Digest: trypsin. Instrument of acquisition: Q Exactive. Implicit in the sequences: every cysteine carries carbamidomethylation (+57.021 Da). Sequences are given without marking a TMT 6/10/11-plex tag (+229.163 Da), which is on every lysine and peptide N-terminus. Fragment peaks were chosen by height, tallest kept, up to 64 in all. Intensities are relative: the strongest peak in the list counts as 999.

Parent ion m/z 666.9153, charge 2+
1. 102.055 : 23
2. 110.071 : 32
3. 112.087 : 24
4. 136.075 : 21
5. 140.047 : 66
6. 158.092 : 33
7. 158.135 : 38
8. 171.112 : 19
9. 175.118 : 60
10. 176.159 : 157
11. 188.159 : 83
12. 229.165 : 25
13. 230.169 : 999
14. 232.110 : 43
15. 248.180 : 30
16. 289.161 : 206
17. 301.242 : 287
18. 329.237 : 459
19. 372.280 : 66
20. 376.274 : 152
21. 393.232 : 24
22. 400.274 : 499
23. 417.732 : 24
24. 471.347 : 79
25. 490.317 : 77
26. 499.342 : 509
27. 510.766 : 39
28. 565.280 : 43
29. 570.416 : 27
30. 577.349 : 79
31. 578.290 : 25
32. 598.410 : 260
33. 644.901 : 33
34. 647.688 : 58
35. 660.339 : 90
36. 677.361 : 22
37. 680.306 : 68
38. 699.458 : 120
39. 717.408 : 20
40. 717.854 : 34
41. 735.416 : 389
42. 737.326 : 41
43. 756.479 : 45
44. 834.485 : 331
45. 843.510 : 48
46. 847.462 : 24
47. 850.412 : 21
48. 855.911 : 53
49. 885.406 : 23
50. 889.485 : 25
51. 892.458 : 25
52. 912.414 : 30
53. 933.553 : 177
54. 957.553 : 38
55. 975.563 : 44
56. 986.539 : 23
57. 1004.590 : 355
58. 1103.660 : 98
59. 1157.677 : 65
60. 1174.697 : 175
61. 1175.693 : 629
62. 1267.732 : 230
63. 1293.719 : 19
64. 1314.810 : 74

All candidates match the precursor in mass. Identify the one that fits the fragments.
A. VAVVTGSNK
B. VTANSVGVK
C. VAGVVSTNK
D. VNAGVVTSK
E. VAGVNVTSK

Option A. The b and y ions that match come to 15 for A, 4 for B, 8 for C, 4 for D and 6 for E.

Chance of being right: 99%
Assigned peaks: 171.112 internal-AV, 230.169 intact tag, 301.242 a1+, 329.237 b1+, 372.280 a2+, 376.274 y1+, 400.274 b2+, 471.347 a3+, 490.317 y2+, 499.342 b3+, 570.416 a4+, 577.349 y3+, 598.410 b4+, 699.458 b5+, 717.408 y5-H2O+, 735.416 y5+, 756.479 b6+, 834.485 y6+, 843.510 b7+, 933.553 y7+, 957.553 b8+, 1004.590 y8+